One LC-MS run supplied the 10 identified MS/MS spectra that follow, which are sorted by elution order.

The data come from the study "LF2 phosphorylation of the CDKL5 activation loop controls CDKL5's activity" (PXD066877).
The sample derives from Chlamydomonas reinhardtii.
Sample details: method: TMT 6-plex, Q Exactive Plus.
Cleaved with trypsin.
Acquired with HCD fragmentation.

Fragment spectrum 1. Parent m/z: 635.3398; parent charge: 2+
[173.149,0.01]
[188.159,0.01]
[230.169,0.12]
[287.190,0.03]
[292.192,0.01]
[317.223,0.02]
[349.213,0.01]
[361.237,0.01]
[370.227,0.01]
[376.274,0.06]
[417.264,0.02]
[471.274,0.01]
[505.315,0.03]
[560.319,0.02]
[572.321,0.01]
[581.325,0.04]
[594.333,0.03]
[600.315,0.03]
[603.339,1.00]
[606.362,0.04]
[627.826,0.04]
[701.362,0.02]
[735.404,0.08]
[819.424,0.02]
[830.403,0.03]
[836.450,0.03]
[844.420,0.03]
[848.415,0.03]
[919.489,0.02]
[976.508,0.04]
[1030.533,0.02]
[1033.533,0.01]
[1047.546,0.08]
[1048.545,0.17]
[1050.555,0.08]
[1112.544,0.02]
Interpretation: [TMT6plex]-GM[Oxidation]TETEK[TMT6plex]
Match confidence: very likely
Monoisotopic mass: 1268.6688 Da
Precursor mass error: -3.0 ppm
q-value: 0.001
Peak labels: {"whole tag": 230.169, "b1": 287.190, "b2-CH4SO": 370.227, "y1": 376.274, "b3-CH4SO": 471.274, "y2": 505.315, "b4-CH4SO": 600.315, "precursor-CH4SO(2+)": 603.339, "y3": 606.362, "b5-CH4SO": 701.362, "y4": 735.404, "y5-NH3": 819.424, "b6-CH4SO": 830.403, "y5": 836.450, "y6-CH4SO": 919.489}

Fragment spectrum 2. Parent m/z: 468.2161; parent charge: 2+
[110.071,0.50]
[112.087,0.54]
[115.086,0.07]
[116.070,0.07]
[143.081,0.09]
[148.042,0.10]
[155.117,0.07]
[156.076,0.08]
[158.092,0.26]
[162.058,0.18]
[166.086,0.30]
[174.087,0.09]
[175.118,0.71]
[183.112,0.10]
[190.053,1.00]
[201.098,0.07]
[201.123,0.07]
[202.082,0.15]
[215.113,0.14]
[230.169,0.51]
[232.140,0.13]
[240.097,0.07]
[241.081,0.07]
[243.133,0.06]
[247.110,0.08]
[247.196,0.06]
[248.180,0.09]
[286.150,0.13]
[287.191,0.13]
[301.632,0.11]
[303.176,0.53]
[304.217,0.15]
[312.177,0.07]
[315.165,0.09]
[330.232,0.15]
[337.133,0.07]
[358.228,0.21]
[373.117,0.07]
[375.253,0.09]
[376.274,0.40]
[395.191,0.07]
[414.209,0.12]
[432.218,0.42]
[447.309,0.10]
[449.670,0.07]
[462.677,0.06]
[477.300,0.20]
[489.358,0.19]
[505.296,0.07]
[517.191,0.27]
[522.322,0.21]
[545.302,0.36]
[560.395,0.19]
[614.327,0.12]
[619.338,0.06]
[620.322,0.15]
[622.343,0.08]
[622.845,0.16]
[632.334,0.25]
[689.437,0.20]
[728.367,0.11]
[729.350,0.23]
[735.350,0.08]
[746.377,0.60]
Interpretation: [Acetyl]-M[Oxidation]NSLEAGR
Match confidence: near certain
Monoisotopic mass: 934.4178 Da
Precursor mass error: -0.2 ppm
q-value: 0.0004
Peak labels: {"immonium R-NH3": 112.087, "y1-NH3": 158.092, "a1": 162.058, "int NS-CO": 174.087, "y1": 175.118, "int SL-H2O": 183.112, "b1": 190.053, "int SL": 201.123, "int NS": 202.082, "y2-NH3": 215.113, "y2": 232.140, "b2-CH4SO": 240.097, "int LE": 243.133, "y3-NH3": 286.150, "y3": 303.176, "int NSL": 315.165, "b3-H2O": 373.117, "y4-H2O": 414.209, "y4": 432.218, "y5": 545.302, "y6-H2O": 614.327, "y6": 632.334, "y7-H2O": 728.367, "y7-NH3": 729.350, "y7": 746.377}

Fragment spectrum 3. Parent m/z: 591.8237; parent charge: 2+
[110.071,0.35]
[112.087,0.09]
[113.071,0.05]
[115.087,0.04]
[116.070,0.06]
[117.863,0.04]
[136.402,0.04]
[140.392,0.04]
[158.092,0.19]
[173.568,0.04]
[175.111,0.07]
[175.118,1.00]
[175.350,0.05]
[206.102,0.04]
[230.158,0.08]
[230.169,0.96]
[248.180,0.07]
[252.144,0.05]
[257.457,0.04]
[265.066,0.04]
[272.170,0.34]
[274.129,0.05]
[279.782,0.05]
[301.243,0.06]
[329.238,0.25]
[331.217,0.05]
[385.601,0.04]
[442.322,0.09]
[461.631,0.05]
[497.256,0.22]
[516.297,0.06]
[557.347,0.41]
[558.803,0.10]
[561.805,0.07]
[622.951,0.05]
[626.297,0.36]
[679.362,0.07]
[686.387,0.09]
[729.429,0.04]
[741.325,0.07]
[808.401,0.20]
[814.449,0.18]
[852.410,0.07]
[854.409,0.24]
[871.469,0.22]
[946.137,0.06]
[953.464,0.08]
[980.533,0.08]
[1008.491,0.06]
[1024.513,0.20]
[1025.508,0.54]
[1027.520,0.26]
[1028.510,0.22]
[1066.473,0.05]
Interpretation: [TMT6plex]-VLDEAGGHR
Match confidence: near certain
Monoisotopic mass: 1181.6356 Da
Precursor mass error: -2.3 ppm
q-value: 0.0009
Peak labels: {"immonium H": 110.071, "immonium R-NH3": 112.087, "y1-NH3": 158.092, "y1": 175.118, "whole tag": 230.169, "a1": 301.243, "b1": 329.238, "b2": 442.322, "y5": 497.256, "b3": 557.347, "y6": 626.297, "b4": 686.387, "y7": 741.325, "b6": 814.449, "y8": 854.409, "b7": 871.469}

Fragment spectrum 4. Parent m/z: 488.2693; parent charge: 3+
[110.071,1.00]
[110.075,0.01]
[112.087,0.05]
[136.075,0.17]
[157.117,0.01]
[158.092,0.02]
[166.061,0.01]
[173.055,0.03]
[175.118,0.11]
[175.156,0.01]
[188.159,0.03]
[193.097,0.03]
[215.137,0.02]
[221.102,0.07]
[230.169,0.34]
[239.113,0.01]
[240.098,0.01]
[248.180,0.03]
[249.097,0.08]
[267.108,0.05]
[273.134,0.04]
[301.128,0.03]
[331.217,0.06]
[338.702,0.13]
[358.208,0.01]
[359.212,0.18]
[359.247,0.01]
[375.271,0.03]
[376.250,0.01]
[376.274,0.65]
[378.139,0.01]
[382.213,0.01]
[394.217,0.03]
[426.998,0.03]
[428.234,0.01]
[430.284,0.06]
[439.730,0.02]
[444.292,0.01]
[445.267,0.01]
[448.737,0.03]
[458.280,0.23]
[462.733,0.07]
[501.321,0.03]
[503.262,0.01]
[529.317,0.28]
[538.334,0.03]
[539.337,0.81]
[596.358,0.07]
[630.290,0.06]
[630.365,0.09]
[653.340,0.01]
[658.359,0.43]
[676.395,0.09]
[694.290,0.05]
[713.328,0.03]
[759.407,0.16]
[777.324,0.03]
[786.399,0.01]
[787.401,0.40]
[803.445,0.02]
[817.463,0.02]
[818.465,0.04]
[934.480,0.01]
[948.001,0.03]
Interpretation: [TMT6plex]-EVAEEHYK[TMT6plex]
Match confidence: near certain
Monoisotopic mass: 1461.7869 Da
Precursor mass error: -0.6 ppm
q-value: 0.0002
Peak labels: {"immonium H": 110.071, "immonium Y": 136.075, "whole tag": 230.169, "int EH-CO": 239.113, "int EH-H2O": 249.097, "int EH": 267.108, "int HY-CO": 273.134, "int HY": 301.128, "a1": 331.217, "y3(2+)": 338.702, "b1": 359.212, "y1-NH3": 359.247, "y1": 376.274, "y4-H2O(2+)": 394.217, "a2": 430.284, "b2": 458.280, "b6(2+)": 462.733, "a3": 501.321, "y6(2+)": 503.262, "b3": 529.317, "y2": 539.337, "a4": 630.365, "b4": 658.359, "y3": 676.395, "a5": 759.407, "b5": 787.401, "y5": 934.480}

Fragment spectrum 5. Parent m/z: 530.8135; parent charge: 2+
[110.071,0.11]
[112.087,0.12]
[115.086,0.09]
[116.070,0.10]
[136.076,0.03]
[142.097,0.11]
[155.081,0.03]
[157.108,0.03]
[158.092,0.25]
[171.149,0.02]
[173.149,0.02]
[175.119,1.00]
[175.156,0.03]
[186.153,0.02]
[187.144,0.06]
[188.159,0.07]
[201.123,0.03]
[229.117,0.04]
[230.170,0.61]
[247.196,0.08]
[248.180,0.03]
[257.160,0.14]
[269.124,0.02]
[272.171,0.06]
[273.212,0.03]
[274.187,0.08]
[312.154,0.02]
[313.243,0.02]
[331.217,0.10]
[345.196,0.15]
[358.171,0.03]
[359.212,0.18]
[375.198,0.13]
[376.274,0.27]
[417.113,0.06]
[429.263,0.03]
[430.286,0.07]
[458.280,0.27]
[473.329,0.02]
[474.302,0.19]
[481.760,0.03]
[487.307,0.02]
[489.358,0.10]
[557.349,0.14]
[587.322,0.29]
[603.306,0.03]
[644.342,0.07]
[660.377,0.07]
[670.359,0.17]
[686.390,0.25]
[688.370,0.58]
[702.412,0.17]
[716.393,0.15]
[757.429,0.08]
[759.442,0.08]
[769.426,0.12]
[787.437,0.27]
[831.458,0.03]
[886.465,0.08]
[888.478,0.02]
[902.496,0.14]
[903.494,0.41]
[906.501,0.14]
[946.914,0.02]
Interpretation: [TMT6plex]-EVETVVR
Match confidence: near certain
Monoisotopic mass: 1059.6127 Da
Precursor mass error: -0.3 ppm
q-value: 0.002
Peak labels: {"immonium R-NH3": 112.087, "y1-H2O": 157.108, "y1-NH3": 158.092, "y1": 175.119, "int TV": 201.123, "int VE": 229.117, "whole tag": 230.170, "y2-NH3": 257.160, "y2": 274.187, "a1": 331.217, "b1": 359.212, "a2": 430.286, "b2": 458.280, "y4": 474.302, "b3": 587.322, "a4": 660.377, "b4-H2O": 670.359, "b4": 688.370, "y6": 702.412, "a5": 759.442, "b5-H2O": 769.426, "b5": 787.437}
Another precursor seems to contribute: [TMT6plex]-DLVEAER (2+), giving y3 375.198, b3 557.349, y5 603.306, b4 686.390, y6 716.393, b5 757.429, b6 886.465

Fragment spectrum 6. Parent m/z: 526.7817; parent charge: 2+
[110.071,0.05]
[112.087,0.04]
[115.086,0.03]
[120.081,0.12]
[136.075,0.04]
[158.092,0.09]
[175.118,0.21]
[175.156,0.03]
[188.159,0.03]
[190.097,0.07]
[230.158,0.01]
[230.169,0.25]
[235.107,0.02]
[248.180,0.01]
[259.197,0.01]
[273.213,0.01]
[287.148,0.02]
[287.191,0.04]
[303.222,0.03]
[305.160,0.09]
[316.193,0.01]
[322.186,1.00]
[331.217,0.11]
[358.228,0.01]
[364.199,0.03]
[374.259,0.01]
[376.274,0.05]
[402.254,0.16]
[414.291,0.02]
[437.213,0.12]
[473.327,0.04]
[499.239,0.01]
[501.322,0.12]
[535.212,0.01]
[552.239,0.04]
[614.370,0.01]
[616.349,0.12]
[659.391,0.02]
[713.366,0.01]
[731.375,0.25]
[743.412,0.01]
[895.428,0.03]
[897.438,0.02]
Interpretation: [TMT6plex]-TAVDDFR
Match confidence: near certain
Monoisotopic mass: 1051.5501 Da
Precursor mass error: -1.2 ppm
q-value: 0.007
Peak labels: {"immonium R-NH3": 112.087, "immonium F": 120.081, "y1-NH3": 158.092, "y1": 175.118, "whole tag": 230.169, "a1": 303.222, "y2-NH3": 305.160, "y2": 322.186, "b1": 331.217, "a2": 374.259, "b2": 402.254, "y3": 437.213, "a3": 473.327, "b3": 501.322, "y4-NH3": 535.212, "y4": 552.239, "b4": 616.349, "b5-H2O": 713.366, "b5": 731.375}

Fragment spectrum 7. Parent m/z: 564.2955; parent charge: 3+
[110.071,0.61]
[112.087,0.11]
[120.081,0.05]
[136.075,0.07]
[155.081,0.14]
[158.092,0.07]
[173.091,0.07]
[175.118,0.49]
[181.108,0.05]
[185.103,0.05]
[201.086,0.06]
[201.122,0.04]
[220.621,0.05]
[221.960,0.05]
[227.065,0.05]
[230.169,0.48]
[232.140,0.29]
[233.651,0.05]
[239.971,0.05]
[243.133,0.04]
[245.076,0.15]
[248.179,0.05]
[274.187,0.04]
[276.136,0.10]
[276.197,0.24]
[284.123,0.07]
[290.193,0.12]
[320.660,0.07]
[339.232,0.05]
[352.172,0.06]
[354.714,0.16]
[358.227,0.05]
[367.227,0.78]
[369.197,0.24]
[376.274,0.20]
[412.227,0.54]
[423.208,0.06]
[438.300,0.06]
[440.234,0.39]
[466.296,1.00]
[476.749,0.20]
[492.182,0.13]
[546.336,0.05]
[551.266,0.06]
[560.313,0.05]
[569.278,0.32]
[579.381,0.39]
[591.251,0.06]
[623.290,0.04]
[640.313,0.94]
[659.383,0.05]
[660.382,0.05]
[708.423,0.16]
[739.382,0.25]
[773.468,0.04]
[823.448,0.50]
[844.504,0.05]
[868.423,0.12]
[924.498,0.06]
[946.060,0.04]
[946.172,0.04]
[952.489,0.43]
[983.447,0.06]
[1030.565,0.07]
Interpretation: [TMT6plex]-HVIEDEVAEAHGR
Match confidence: near certain
Monoisotopic mass: 1689.8637 Da
Precursor mass error: +0.6 ppm
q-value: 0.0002
Peak labels: {"immonium H": 110.071, "immonium R-NH3": 112.087, "y1-NH3": 158.092, "int AE-CO": 173.091, "y1": 175.118, "y3(2+)": 185.103, "int AE": 201.086, "y4(2+)": 220.621, "int ED-H2O": 227.065, "whole tag": 230.169, "y2": 232.140, "b2(2+)": 233.651, "int IE": 243.133, "int ED": 245.076, "y5-H2O(2+)": 276.136, "b3(2+)": 290.193, "y6(2+)": 320.660, "a1": 339.232, "y3-NH3": 352.172, "b4(2+)": 354.714, "b1": 367.227, "y3": 369.197, "b5(2+)": 412.227, "y4-NH3": 423.208, "a2": 438.300, "y4": 440.234, "b2": 466.296, "b6(2+)": 476.749, "y5-H2O": 551.266, "y5": 569.278, "b3": 579.381, "y6-NH3": 623.290, "y6": 640.313, "b4": 708.423, "y7": 739.382, "b5": 823.448, "y8": 868.423, "a6": 924.498, "b6": 952.489, "y9": 983.447}

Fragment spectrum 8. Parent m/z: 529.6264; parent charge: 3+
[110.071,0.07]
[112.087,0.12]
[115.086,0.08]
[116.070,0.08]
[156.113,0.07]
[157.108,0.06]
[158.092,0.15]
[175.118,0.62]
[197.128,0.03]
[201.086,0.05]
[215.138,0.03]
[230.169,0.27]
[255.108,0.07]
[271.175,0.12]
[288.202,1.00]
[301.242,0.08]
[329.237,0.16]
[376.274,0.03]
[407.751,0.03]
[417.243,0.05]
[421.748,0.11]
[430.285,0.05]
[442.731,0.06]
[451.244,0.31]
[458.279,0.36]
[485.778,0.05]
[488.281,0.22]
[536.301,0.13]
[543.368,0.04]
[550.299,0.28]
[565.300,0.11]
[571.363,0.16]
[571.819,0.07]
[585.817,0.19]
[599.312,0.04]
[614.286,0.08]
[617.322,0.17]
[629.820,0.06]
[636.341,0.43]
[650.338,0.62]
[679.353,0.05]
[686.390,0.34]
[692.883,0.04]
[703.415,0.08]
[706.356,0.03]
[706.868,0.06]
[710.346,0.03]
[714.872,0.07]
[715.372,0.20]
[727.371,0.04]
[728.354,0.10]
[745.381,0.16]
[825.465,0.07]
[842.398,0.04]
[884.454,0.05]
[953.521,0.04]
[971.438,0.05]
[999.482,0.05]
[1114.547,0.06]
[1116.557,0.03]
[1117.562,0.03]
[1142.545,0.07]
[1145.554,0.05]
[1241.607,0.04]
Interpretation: [TMT6plex]-VELDRQEAEIR
Match confidence: near certain
Monoisotopic mass: 1585.8627 Da
Precursor mass error: -3.3 ppm
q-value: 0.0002
Peak labels: {"immonium R-NH3": 112.087, "y1-H2O": 157.108, "y1-NH3": 158.092, "y1": 175.118, "int EA": 201.086, "whole tag": 230.169, "y2-NH3": 271.175, "y2": 288.202, "a1": 301.242, "b1": 329.237, "y3": 417.243, "b5(2+)": 421.748, "a2": 430.285, "y7-NH3(2+)": 442.731, "y7(2+)": 451.244, "b2": 458.279, "b6(2+)": 485.778, "y4": 488.281, "a3": 543.368, "b7(2+)": 550.299, "y9(2+)": 565.300, "b3": 571.363, "b8(2+)": 585.817, "y5-H2O": 599.312, "y5": 617.322, "y10(2+)": 629.820, "b9(2+)": 650.338, "b4": 686.390, "y6-H2O": 727.371, "y6-NH3": 728.354, "y6": 745.381, "b5-NH3": 825.465, "y7-NH3": 884.454, "b6-NH3": 953.521, "y8-NH3": 999.482, "y10-NH3": 1241.607}

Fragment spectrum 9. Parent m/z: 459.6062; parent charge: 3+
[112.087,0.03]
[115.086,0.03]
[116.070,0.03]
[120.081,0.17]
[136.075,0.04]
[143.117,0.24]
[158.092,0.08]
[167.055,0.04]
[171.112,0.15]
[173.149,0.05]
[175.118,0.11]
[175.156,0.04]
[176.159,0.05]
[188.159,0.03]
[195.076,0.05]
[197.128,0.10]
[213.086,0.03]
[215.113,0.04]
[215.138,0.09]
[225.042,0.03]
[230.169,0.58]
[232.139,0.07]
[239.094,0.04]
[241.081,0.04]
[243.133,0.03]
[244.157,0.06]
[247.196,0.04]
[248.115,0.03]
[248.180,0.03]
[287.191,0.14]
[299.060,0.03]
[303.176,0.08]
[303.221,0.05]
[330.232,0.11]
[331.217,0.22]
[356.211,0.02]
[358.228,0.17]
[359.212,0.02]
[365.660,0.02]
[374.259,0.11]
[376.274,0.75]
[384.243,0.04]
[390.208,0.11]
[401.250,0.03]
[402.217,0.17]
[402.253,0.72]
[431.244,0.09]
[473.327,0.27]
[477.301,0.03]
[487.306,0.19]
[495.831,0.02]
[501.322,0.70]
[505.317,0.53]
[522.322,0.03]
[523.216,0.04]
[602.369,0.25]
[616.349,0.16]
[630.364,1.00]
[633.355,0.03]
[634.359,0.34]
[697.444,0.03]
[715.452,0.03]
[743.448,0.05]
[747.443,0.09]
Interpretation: [TMT6plex]-TAVEIEEK[TMT6plex]
Match confidence: near certain
Monoisotopic mass: 1375.7964 Da
Precursor mass error: +0.2 ppm
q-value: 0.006
Peak labels: {"int AV-CO": 143.117, "int AV": 171.112, "int EI-CO": 215.138, "whole tag": 230.169, "int EI": 243.133, "y2-H2O(2+)": 244.157, "a1": 303.221, "b1": 331.217, "a2": 374.259, "y1": 376.274, "b2-H2O": 384.243, "b2": 402.253, "a3": 473.327, "y2-H2O": 487.306, "b3": 501.322, "y2": 505.317, "a4": 602.369, "y3-H2O": 616.349, "b4": 630.364, "y3": 634.359, "a5": 715.452, "b5": 743.448, "y4": 747.443}

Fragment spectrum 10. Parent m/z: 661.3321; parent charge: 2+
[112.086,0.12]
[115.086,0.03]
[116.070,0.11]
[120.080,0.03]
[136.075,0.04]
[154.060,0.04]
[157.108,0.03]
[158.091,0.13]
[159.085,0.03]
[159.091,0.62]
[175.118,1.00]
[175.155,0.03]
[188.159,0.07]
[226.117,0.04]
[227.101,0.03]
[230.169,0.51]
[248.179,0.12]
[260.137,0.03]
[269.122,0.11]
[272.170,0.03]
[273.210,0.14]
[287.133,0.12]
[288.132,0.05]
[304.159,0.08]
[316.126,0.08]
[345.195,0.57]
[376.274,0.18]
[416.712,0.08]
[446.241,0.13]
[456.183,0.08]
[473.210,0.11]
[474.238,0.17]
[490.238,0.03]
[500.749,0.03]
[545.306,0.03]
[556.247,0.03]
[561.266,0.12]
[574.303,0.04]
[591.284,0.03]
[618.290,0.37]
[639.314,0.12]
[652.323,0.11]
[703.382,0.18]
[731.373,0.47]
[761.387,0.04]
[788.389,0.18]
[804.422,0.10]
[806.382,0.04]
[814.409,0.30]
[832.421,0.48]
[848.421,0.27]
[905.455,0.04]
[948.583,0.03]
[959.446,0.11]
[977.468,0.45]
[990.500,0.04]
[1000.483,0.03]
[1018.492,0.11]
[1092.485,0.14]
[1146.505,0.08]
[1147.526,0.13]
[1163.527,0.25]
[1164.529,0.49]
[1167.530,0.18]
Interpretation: [TMT6plex]-DESGLTWER
Match confidence: near certain
Monoisotopic mass: 1320.6513 Da
Precursor mass error: -1.2 ppm
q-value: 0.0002
Peak labels: {"immonium R-NH3": 112.086, "y1-H2O": 157.108, "y1-NH3": 158.091, "immonium W": 159.091, "y1": 175.118, "whole tag": 230.169, "int TW-CO": 260.137, "y2-NH3": 287.133, "int TW": 288.132, "y2": 304.159, "int WE": 316.126, "b1": 345.195, "a2": 446.241, "y3-NH3": 473.210, "b2": 474.238, "y3": 490.238, "b3": 561.266, "y4": 591.284, "b4": 618.290, "precursor-H2O(2+)": 652.323, "a5": 703.382, "b5": 731.373, "y6": 761.387, "a6": 804.422, "b6-H2O": 814.409, "b6": 832.421, "y7": 848.421, "y8-H2O": 959.446, "y8": 977.468, "a7": 990.500, "b7-H2O": 1000.483, "b7": 1018.492}